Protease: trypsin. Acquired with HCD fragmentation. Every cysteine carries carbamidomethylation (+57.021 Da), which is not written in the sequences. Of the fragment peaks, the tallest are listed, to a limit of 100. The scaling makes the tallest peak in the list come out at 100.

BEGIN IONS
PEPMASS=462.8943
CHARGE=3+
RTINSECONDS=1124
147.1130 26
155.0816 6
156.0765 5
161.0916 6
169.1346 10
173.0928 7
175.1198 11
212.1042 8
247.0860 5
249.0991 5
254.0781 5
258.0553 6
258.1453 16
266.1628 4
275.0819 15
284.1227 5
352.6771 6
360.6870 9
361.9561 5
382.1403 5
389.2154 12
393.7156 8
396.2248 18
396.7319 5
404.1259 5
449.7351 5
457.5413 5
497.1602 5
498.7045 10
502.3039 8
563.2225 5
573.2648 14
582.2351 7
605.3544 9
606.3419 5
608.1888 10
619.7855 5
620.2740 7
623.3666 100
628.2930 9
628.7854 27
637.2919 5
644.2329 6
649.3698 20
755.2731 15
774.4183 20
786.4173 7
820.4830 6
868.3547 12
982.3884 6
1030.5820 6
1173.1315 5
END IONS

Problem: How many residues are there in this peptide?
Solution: 11 residues.

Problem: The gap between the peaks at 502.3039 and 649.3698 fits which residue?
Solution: A residue mass of 147.0684, that of phenylalanine (F), matches the observed gap of 147.0659.

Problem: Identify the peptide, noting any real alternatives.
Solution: IQDDEHFINQK
Probability correct: 0.99

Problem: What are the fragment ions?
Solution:
628.79,y10-NH3²⁺
147.11,y1
649.37,y5
258.15,y2-NH3
573.26,y9²⁺
389.22,y3
868.35,b7-NH3
628.29,y10-H2O²⁺
393.72,y6²⁺
502.30,y4
786.42,y6
497.16,internal DDEH
637.29,y10²⁺